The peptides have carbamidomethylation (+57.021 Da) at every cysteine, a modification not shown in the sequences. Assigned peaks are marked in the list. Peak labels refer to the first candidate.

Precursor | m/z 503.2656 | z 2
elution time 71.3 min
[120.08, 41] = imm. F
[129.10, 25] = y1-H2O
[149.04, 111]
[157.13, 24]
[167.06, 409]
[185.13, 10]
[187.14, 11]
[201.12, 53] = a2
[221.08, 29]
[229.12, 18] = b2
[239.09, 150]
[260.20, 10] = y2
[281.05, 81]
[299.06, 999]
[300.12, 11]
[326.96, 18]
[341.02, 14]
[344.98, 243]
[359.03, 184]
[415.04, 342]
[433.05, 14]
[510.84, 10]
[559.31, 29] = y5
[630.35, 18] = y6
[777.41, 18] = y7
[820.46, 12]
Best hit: DLFAPSDLK (good, 90%)
Molecular formula: C46H72N10O15
Calculated monoisotopic mass: 1004.5179 Da
Precursor error: -1.2 ppm
Bond coverage: 4 of 8
Protein: Fatty acid synthase complex subunit beta (A0A0F7SU12)
Residues: 482-490
Observed mass: 1004.517 Da
Order not fixed by the main ion series: D1-L2, P5-D7, L8-K9

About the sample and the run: Material from Phaffia rhodozyma was analysed. Proteins were extracted from 12 h cultures in urea buffer, alkylated with iodoacetamide, digested with trypsin and desalted on C18. K-ε-GG peptides were enriched by antibody. Analysis used nanoLC C18 on a Q Exactive HF-X in positive mode, DDA top20 with HCD. Enzyme used for proteolysis: trypsin. Precursors were fragmented using HCD; instrument: Q Exactive HF-X.